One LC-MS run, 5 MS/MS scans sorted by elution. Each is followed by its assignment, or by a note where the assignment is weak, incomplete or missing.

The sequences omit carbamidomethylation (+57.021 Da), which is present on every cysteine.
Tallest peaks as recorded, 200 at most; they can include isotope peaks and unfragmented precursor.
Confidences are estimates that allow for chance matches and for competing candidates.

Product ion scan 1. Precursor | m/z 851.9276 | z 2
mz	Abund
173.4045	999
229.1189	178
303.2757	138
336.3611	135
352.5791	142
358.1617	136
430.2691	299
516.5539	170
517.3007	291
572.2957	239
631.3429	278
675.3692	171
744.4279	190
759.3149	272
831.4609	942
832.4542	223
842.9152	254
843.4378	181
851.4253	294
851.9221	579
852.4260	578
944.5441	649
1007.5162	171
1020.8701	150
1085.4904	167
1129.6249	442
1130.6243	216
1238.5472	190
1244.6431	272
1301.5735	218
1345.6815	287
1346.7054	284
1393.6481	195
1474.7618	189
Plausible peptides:
1) VEETDGQLSLNSPVSK, 99%
Fragment assignments:
| m/z | ion |
|---|---|
| 430.2691 | y4 |
| 517.3007 | y5 |
| 631.3429 | y6 |
| 744.4279 | y7 |
| 831.4609 | y8 |
| 944.5441 | y9 |
| 1129.6249 | y11 |
| 1244.6431 | y12 |
| 229.1189 | b2 |
| 358.1617 | b3 |
| 759.3149 | b7 |
| 1130.6243 | y11 M+1 |

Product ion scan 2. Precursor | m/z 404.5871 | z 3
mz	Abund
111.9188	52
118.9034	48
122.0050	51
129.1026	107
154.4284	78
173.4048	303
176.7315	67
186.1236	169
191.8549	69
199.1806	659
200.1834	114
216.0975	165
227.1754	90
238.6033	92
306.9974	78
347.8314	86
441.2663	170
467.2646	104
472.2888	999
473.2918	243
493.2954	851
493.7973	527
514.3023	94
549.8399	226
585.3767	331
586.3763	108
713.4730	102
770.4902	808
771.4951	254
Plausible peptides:
1) LISQGKLPLSR, 99%
Fragment assignments:
| m/z | ion |
|---|---|
| 472.2888 | y4 |
| 585.3767 | y5 |
| 713.4730 | y6 |
| 770.4902 | y7 |
| 493.2954 | y9²⁺ |
| 549.8399 | y10²⁺ |
| 227.1754 | b2 |
| 441.2663 | y8-NH3²⁺ |
| 199.1806 | a2 |
| 186.1236 | internal-GK |
| 216.0975 | internal-SQ |
| 200.1834 | a2 M+1 |
| 473.2918 | y4 M+1 |
| 493.7973 | y9²⁺ M+1 |
| 586.3763 | y5 M+1 |
| 771.4951 | y7 M+1 |

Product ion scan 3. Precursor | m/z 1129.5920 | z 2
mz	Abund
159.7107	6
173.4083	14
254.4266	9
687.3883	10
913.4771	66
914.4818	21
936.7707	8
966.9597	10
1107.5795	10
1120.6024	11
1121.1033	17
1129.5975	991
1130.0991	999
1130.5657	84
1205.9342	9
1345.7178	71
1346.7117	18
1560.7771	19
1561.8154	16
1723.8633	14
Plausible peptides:
1) YGVPTSTGVLVRDPEAAVEAAR, 60%
Fragment assignments:
| m/z | ion |
|---|---|
| 687.3883 | y7 |
| 913.4771 | y9 |
| 1345.7178 | b13 |
| 1723.8633 | y17-NH3 |
| 1120.6024 | precursor-H2O²⁺ |
| 1129.5975 | precursor²⁺ |
| 914.4818 | y9 M+1 |
| 1121.1033 | precursor-H2O²⁺ M+1 |
| 1130.0991 | precursor²⁺ M+1 |
| 1346.7117 | b13 M+1 |

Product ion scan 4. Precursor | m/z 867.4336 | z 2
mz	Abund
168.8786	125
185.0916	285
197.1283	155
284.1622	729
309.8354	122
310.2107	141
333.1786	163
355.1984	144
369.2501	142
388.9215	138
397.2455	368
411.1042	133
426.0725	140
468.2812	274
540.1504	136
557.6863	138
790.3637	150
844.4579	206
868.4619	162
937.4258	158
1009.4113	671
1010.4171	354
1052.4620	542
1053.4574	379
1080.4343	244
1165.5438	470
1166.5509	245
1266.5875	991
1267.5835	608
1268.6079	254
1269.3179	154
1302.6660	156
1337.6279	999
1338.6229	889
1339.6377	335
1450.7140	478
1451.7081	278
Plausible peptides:
1) SPVIATIDFDENVDAK, 99%
Fragment assignments:
| m/z | ion |
|---|---|
| 333.1786 | y3 |
| 790.3637 | y7 |
| 937.4258 | y8 |
| 1052.4620 | y9 |
| 1165.5438 | y10 |
| 1266.5875 | y11 |
| 1337.6279 | y12 |
| 1450.7140 | y13 |
| 185.0916 | b2 |
| 284.1622 | b3 |
| 397.2455 | b4 |
| 468.2812 | b5 |
| 369.2501 | a4 |
| 197.1283 | internal-PV |
| 1053.4574 | y9 M+1 |
| 1166.5509 | y10 M+1 |
| 1267.5835 | y11 M+1 |
| 1338.6229 | y12 M+1 |
| 1339.6377 | y12 M+2 |
| 1451.7081 | y13 M+1 |

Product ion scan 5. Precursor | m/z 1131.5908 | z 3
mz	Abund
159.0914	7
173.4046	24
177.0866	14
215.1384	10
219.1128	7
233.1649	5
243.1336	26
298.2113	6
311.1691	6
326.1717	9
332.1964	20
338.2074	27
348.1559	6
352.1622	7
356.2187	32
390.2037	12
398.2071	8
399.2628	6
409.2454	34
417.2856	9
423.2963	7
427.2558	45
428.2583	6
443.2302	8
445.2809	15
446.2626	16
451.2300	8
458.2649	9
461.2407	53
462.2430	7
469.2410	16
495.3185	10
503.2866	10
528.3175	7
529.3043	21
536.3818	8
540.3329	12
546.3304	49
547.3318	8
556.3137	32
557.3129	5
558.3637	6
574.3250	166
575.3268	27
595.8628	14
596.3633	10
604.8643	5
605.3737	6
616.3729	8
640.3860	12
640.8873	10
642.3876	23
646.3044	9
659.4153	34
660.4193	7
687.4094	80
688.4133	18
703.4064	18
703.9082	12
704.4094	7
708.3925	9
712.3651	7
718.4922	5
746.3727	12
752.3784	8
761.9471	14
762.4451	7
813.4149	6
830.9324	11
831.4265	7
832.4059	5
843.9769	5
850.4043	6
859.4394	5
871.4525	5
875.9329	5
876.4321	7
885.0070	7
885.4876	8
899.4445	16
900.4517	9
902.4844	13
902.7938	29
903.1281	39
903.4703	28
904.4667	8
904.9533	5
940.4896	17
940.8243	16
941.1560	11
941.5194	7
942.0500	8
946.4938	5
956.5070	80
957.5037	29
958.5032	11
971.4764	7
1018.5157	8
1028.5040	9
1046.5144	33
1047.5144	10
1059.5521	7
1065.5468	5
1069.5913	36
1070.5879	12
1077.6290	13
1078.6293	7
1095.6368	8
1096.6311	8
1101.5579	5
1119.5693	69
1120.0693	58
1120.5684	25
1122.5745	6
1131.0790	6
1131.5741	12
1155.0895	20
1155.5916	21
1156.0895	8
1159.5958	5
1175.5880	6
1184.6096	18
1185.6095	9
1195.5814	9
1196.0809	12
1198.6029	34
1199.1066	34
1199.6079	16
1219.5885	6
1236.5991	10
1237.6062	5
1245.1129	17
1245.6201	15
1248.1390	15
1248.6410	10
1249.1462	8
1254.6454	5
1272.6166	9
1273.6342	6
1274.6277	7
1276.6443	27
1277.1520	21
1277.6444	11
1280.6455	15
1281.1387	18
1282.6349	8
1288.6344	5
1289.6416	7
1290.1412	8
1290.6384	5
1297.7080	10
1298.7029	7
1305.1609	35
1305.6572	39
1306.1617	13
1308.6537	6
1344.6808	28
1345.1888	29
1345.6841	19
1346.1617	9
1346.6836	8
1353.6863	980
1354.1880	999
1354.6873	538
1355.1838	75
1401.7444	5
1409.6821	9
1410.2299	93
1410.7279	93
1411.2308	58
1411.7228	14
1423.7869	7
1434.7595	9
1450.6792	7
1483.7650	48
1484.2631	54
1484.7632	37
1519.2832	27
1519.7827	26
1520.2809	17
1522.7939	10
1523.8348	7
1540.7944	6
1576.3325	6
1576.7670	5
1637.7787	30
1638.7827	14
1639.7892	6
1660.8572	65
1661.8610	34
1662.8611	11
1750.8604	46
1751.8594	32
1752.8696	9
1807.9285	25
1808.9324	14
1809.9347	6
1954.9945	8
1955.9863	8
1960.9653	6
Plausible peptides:
1) ELLAFIPGGVSAPWFFPEHLDIPLGQDEVAK, 99%
Fragment assignments:
| m/z | ion |
|---|---|
| 446.2626 | y4 |
| 746.3727 | y7 |
| 956.5070 | y9 |
| 1069.5913 | y10 |
| 1184.6096 | y11 |
| 1297.7080 | y12 |
| 1434.7595 | y13 |
| 1660.8572 | y15 |
| 830.9324 | y15²⁺ |
| 1807.9285 | y16 |
| 1954.9945 | y17 |
| 1119.5693 | y19²⁺ |
| 1155.0895 | y20²⁺ |
| 1198.6029 | y21²⁺ |
| 1248.1390 | y22²⁺ |
| 1276.6443 | y23²⁺ |
| 1305.1609 | y24²⁺ |
| 1353.6863 | y25²⁺ |
| 1410.2299 | y26²⁺ |
| 1483.7650 | y27²⁺ |
| 1519.2832 | y28²⁺ |
| 243.1336 | b2 |
| 356.2187 | b3 |
| 427.2558 | b4 |
| 574.3250 | b5 |
| 687.4094 | b6 |
| 1344.6808 | y25-H2O²⁺ |
| 338.2074 | b3-H2O |
| 409.2454 | b4-H2O |
| 556.3137 | b5-H2O |
| 215.1384 | a2 |
| 399.2628 | a4 |
| 546.3304 | a5 |
| 659.4153 | a6 |
| 219.1128 | internal-AF |
| 298.2113 | internal-LLA |
| 326.1717 | internal-DIP |
| 332.1964 | internal-LAF |
| 398.2071 | internal-PGGVS |
| 445.2809 | internal-LLAF |
| 469.2410 | internal-PGGVSA |
| 159.0914 | Imm-W |
| 428.2583 | b4 M+1 |
| 547.3318 | a5 M+1 |
| 557.3129 | b5-H2O M+1 |
| 575.3268 | b5 M+1 |
| 660.4193 | a6 M+1 |
| 688.4133 | b6 M+1 |
| 831.4265 | y15²⁺ M+1 |
| 957.5037 | y9 M+1 |
| 958.5032 | y9 M+2 |
| 1070.5879 | y10 M+1 |
| 1120.0693 | y19²⁺ M+1 |
| 1120.5684 | y19²⁺ M+2 |
| 1155.5916 | y20²⁺ M+1 |
| 1156.0895 | y20²⁺ M+2 |
| 1185.6095 | y11 M+1 |
| 1199.1066 | y21²⁺ M+1 |
| 1199.6079 | y21²⁺ M+2 |
| 1248.6410 | y22²⁺ M+1 |
| 1249.1462 | y22²⁺ M+2 |
| 1277.1520 | y23²⁺ M+1 |
| 1277.6444 | y23²⁺ M+2 |
| 1298.7029 | y12 M+1 |
| 1305.6572 | y24²⁺ M+1 |
| 1306.1617 | y24²⁺ M+2 |
| 1345.1888 | y25-H2O²⁺ M+1 |
| 1345.6841 | y25-H2O²⁺ M+2 |
| 1354.1880 | y25²⁺ M+1 |
| 1354.6873 | y25²⁺ M+2 |
| 1355.1838 | y25²⁺ M+3 |
| 1410.7279 | y26²⁺ M+1 |
| 1411.2308 | y26²⁺ M+2 |
| 1411.7228 | y26²⁺ M+3 |
| 1484.2631 | y27²⁺ M+1 |
| 1484.7632 | y27²⁺ M+2 |
| 1519.7827 | y28²⁺ M+1 |
| 1520.2809 | y28²⁺ M+2 |
| 1661.8610 | y15 M+1 |
| 1662.8611 | y15 M+2 |
| 1808.9324 | y16 M+1 |
| 1809.9347 | y16 M+2 |
| 1955.9863 | y17 M+1 |

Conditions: Species sampled: Ferrimicrobium acidiphilum DSM 19497. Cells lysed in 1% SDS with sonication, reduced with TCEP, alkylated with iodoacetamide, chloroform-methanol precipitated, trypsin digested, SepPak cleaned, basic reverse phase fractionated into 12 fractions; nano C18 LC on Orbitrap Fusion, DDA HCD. Recorded for this sample: strain: DSM 19497; material: cells. The sample was digested using trypsin. The instrument was Orbitrap Fusion, and the fragmentation method was HCD.